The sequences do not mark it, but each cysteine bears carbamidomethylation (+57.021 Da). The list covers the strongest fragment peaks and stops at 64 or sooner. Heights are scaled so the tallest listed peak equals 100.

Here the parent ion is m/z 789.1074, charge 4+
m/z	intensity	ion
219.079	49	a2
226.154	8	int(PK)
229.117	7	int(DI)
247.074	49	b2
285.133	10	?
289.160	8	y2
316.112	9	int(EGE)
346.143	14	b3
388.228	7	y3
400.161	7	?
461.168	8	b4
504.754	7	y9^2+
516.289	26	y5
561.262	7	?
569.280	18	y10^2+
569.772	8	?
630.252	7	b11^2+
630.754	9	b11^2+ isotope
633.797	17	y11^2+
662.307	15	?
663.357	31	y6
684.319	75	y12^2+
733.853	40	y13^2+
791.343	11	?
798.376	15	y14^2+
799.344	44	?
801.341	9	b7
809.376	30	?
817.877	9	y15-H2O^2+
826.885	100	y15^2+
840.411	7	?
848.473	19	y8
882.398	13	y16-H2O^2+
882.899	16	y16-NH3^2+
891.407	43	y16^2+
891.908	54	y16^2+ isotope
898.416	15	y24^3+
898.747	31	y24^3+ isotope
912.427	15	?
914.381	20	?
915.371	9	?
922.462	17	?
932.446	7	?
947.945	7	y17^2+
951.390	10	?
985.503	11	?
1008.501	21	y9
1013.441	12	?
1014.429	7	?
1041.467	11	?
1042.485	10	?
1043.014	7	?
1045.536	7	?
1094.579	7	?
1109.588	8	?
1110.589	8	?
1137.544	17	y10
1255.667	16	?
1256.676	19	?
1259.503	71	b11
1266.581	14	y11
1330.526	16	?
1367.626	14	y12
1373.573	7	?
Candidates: {"N[Deamidated]MVDPKDIDDDLEGEVTEECGKFGAVNR": "good, 95%"}
Mods: deamidation on N1
Monoisotopic mass: 3152.3914 Da
Mass error: +2.9 ppm
Explained intensity: 70%
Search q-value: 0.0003
Observed mass: 3152.400 Da
Order not fixed by the main ion series: N1-M2, P5-D7, I8-D11, G21-K22, G24-A25, N27-R28

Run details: Species in the dataset: Homo sapiens and Mus musculus. The digestion used trypsin. Instrument for these spectra: Q Exactive.